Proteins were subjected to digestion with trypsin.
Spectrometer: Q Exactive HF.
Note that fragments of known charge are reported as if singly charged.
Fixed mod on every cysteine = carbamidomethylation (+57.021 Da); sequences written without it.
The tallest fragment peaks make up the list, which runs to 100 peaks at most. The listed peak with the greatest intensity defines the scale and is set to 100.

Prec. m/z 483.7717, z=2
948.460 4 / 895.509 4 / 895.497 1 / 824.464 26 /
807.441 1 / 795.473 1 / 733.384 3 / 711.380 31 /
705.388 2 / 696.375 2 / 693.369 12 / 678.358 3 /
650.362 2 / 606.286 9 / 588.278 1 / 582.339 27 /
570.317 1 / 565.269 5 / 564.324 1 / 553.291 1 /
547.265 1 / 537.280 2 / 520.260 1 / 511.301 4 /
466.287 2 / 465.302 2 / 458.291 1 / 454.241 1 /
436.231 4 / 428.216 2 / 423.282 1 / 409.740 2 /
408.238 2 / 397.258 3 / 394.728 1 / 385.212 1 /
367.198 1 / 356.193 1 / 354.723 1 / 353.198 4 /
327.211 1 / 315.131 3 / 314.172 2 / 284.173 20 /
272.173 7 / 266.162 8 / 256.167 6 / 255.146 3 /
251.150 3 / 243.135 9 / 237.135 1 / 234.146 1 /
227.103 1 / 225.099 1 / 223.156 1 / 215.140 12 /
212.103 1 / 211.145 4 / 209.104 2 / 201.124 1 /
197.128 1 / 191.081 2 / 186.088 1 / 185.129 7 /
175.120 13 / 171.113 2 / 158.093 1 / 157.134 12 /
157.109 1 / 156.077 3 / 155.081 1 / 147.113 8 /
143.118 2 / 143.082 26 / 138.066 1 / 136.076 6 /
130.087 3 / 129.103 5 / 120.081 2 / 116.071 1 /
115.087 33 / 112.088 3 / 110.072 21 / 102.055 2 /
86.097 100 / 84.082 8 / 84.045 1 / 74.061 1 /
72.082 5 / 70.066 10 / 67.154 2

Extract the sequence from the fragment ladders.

A precursor at m/z 483.7717 with charge 2+ means a neutral mass of 965.529 Da.

y series, reading in from the C-terminus, initial value water plus a proton (19.018):
y1 147.113: +128.095 = K
y2 284.173: +137.060 = H
y3 397.258: +113.085 = L/I
y4 511.301: +114.043 = N
y5 582.339: +71.038 = A
y6 711.380: +129.041 = E
y7 824.464: +113.084 = L/I
y8 895.497: +71.033 = A
Between the last y ion and the whole peptide (MH+): 71.04 = A

b ladder from the N-terminus, baseline proton = 1.007:
b2 143.082: +142.075 = maybe A + A
b3 256.167: +113.085 = L/I
b4 385.212: +129.045 = E

With a calculated mass of 965.529 Da, AALEANLHK is the matched peptide. Telling L from I takes more than these masses.

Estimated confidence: almost certain
Explained peaks:
| m/z | ion |
|---|---|
| 84.045 | immonium E-H2O |
| 84.082 | immonium K-NH3 |
| 86.097 | immonium L/I |
| 102.055 | immonium E |
| 110.072 | immonium H |
| 115.087 | a(2) |
| 129.103 | y(1)-H2O |
| 130.087 | y(1)-NH3 |
| 143.082 | b(2) |
| 147.113 | y(1) |
| 157.134 | internal-AL-CO |
| 158.093 | internal-AN-CO |
| 185.129 | internal-AL |
| 186.088 | internal-AN |
| 215.140 | internal-LE-CO |
| 223.156 | internal-LH-CO |
| 243.135 | internal-LE |
| 251.150 | internal-LH |
| 256.167 | b(3) |
| 266.162 | y(2)-H2O |
| 284.173 | y(2) |
| 314.172 | internal-ALE |
| 315.131 | internal-EAN |
| 356.193 | y(6)(2+) |
| 367.198 | b(4)-H2O |
| 385.212 | b(4) |
| 397.258 | y(3) |
| 428.216 | internal-LEAN |
| 436.231 | internal-ANLH |
| 511.301 | y(4) |
| 582.339 | y(5) |
| 693.369 | y(6)-H2O |
| 711.380 | y(6) |
| 807.441 | y(7)-NH3 |
| 824.464 | y(7) |
| 895.497 | y(8) |